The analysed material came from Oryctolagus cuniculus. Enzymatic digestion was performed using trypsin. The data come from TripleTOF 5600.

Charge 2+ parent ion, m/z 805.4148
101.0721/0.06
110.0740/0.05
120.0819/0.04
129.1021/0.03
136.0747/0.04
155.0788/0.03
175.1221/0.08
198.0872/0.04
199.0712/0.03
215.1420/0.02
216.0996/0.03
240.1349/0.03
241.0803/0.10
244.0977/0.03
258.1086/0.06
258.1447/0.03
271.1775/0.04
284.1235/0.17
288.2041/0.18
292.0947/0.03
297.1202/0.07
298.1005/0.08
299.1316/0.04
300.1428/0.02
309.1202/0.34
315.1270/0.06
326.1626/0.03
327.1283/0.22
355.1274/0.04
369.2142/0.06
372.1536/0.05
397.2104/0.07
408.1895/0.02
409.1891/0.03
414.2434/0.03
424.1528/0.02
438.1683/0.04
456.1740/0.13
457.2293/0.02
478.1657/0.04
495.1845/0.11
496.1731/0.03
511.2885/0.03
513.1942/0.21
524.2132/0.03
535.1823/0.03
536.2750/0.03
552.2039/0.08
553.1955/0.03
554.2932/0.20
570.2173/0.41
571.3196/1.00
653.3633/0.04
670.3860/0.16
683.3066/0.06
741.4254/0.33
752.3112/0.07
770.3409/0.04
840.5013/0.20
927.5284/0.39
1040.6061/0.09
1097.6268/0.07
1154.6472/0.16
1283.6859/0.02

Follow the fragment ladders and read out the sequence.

Precursor: m/z 805.4148; charge: 2+; neutral mass: 1608.815 Da.

Reading the y ions from the C-terminus, with water plus a proton (19.018) as the start:
y1 175.1221: +156.1043 = R
y2 288.2041: +113.0820 = L/I
y? 571.3196: +283.1155 = a gap consistent with P + W
y? 670.3860: +99.0664 = V
y? 741.4254: +71.0394 = A
y? 840.5013: +99.0759 = V
y? 927.5284: +87.0271 = S
y? 1040.6061: +113.0777 = L/I
y? 1097.6268: +57.0207 = G
y? 1154.6472: +57.0204 = G
y? 1283.6859: +129.0387 = E
Spacing between the final y ion and MH+: 326.14 = maybe Y + Y

b-ion series, N-terminus onward, starting at 1.007 (a proton):
b? 199.0712: +198.0639 = an unassigned stretch
b? 327.1283: +128.0571 = Q
b? 456.1740: +129.0457 = E
b? 513.1942: +57.0202 = G
b? 570.2173: +57.0231 = G
b? 683.3066: +113.0893 = L/I
b? 770.3409: +87.0343 = S

So far the sequence reads {198.0639}QEGGLSVAV{283.1155}LR, with masses in place of the unread parts. Mass does not tell L from I, so L stands for either.

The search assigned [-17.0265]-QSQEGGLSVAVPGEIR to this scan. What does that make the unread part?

- [-17.0265]-QS: calculated 198.064, observed 198.0639
- PGE: calculated 283.117, observed 283.1155
The peptide's calculated mass is 1608.811 Da.

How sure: near certain
Identified fragments: 101.0721 is immonium Q | 175.1221 is y1 | 198.0872 is internal SQ-H2O | 199.0712 is b2 | 216.0996 is internal SQ | 240.1349 is internal GLS-H2O | 258.1086 is internal QE | 258.1447 is internal GLS | 271.1775 is y2-NH3 | 284.1235 is internal PGE | 288.2041 is y2 | 299.1316 is a3 | 309.1202 is b3-H2O | 327.1283 is b3 | 372.1536 is internal QEGG | 397.2104 is internal PGEI | 438.1683 is b4-H2O | 456.1740 is b4 | 495.1845 is b5-H2O | 496.1731 is b5-NH3 | 513.1942 is b5 | 552.2039 is b6-H2O | 553.1955 is b6-NH3 | 554.2932 is y5-NH3 | 570.2173 is b6 | 571.3196 is y5 | 653.3633 is y6-NH3 | 670.3860 is y6 | 683.3066 is b7 | 741.4254 is y7 | 752.3112 is b8-H2O | 770.3409 is b8 | 840.5013 is y8 | 927.5284 is y9 | 1040.6061 is y10 | 1097.6268 is y11 | 1154.6472 is y12 | 1283.6859 is y13